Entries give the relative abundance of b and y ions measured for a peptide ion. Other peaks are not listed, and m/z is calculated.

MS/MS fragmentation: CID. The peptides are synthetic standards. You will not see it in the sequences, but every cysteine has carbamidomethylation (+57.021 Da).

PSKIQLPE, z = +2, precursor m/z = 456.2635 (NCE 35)
148.060 40 y1
185.092 20 b2
245.113 999 y2
313.187 80 b3
334.211 10 b6^2+
358.197 200 y3
382.737 170 b7^2+
407.737 40 y7^2+
426.271 90 b4
486.256 20 y4
554.330 160 b5
599.340 10 y5
667.414 789 b6
727.435 90 y6
764.466 10 b7
814.467 110 y7

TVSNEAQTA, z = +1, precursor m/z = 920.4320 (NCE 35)
319.161 40 y3
402.198 50 b4
519.241 80 y5
531.241 140 b5
602.278 160 b6
633.284 50 y6
720.316 290 y7
730.337 739 b7
831.384 999 b8

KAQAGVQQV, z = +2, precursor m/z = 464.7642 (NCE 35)
200.139 30 b2
228.632 120 b5^2+
246.145 180 y2
278.166 10 b6^2+
328.198 170 b3
342.195 120 b7^2+
374.203 450 y3
399.235 200 b4
406.225 769 b8^2+
456.257 999 b5
473.272 20 y4
530.293 100 y5
555.325 669 b6
601.330 170 y6
683.383 490 b7
729.389 50 y7
811.442 120 b8

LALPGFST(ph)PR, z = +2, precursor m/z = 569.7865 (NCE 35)
175.119 10 y1
185.128 100 b2
272.172 120 y2
298.213 210 b3
372.657 60 y6^2+
395.265 40 b4
421.184 909 y7^2+
452.287 20 b5
453.186 40 y3
477.726 609 y8^2+
513.244 80 y9^2+
540.218 90 y4
599.355 50 b6
686.387 30 b7
687.286 40 y5
744.308 60 y6
841.360 999 y7
867.401 20 b8
954.444 30 y8

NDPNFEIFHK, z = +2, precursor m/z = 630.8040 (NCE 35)
230.077 30 b2
431.240 30 y3
516.269 999 y8^2+
544.324 30 y4
573.783 50 y9^2+
588.241 30 b5
673.367 40 y5
717.284 20 b6
820.435 40 y6
830.368 20 b7
934.478 20 y7
977.436 10 b8
1031.531 170 y8
1114.495 20 b9

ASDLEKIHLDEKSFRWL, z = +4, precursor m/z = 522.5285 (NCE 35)
274.103 20 b3
354.695 20 y5^2+
387.187 10 b4
418.742 20 y6^2+
444.235 10 y10^3+
447.738 20 b8^2+
460.577 20 b12^3+
474.282 250 y3
481.930 20 y11^3+
483.264 270 y7^2+
489.588 20 b13^3+
504.280 110 b9^2+
540.777 10 y8^2+
561.793 300 b10^2+
567.642 60 y13^3+
590.644 30 b15^3+
597.319 90 y9^2+
605.337 250 y14^3+
621.351 50 y4
626.314 30 b11^2+
644.325 999 b6
652.671 50 b16^3+
665.849 30 y10^2+
672.690 480 y16^3+
690.362 60 b12^2+
708.383 90 y5
722.391 40 y11^2+
786.438 30 y12^2+
850.960 20 y13^2+
965.520 10 y7

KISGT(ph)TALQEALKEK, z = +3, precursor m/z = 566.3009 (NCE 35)
202.629 30 y3^2+
242.186 40 b2
259.171 20 y4^2+
276.155 50 y2
294.689 60 y5^2+
329.218 30 b3
359.211 40 y6^2+
370.173 50 b7^2+
386.240 50 b4
404.250 80 y3
423.240 130 y7^2+
426.715 40 b8^2+
479.782 110 y8^2+
490.744 30 b9^2+
515.301 340 y9^2+
517.334 330 y4
555.266 140 b10^2+
588.372 180 y5
590.784 50 b11^2+
656.331 20 y11^2+
668.302 50 b6
684.842 100 y12^2+
711.374 30 b13^2+
717.414 380 y6
728.358 999 y13^2+
739.339 130 b7
775.895 140 b14^2+
784.900 699 y14^2+
845.473 110 y7
852.423 70 b8
958.557 20 y8
980.481 10 b9
1029.594 20 y9
1109.524 10 b10
1180.561 10 b11

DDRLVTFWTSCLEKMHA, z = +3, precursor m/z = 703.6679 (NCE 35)
227.114 61 y2
231.061 51 b2
300.161 31 b5^2+
350.685 20 b6^2+
358.154 82 y3
387.162 61 b3
444.707 82 y7^2+
486.249 153 y4
488.223 143 y8^2+
517.259 20 b8^2+
538.747 143 y9^2+
567.783 41 b9^2+
599.315 224 b5
615.292 214 y5
631.786 214 y10^2+
691.314 275 b11^2+
728.376 92 y6
755.844 143 y12^2+
805.379 20 y13^2+
847.431 448 b7
861.921 61 y14^2+
876.425 20 b14^2+
888.407 112 y7
941.945 999 b15^2+
975.439 316 y8
997.485 10 y16^2+
1033.510 173 b8
1076.486 163 y9
1134.558 61 b9
1221.590 102 b10
1262.566 41 y10
1381.620 31 b11
1623.747 20 b13